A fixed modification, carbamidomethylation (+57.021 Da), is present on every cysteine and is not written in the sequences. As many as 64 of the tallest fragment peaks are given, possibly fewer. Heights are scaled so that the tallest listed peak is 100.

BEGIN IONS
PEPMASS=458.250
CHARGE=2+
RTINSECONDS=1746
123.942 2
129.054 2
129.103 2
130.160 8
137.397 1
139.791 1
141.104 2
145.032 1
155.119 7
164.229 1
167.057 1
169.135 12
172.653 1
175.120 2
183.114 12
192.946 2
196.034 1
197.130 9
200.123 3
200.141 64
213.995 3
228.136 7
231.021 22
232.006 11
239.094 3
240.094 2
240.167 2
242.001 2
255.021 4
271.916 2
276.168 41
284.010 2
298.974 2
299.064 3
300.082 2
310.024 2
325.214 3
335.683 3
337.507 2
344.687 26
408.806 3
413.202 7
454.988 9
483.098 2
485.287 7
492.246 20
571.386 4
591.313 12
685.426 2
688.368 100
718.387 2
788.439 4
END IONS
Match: NIPVTDTR
How sure: 90%
Could also be: none
Mods: none
Elemental formula: C38H66N12O14
Calculated monoisotopic mass: 914.4821 Da
Intensity explained: 66%
Backbone bonds with an ion: 5 of 7
Protein match: PHD finger protein 20 (PHF20, Q9BVI0)
Protein positions: 794-801
Taxon: Homo sapiens
Residues whose order the peaks leave open: N1-I2, T5-D6
Matched peaks:
- int PV-CO, 169.135
- y1, 175.120
- int PV, 197.130
- a2, 200.141
- b2, 228.136
- y2, 276.168
- y6-H2O^2+, 335.683
- y6^2+, 344.687
- y4, 492.246
- y5, 591.313
- y6, 688.368

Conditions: Source organism: Homo sapiens. The peptides come from proteins digested with trypsin. Dissociation method: HCD.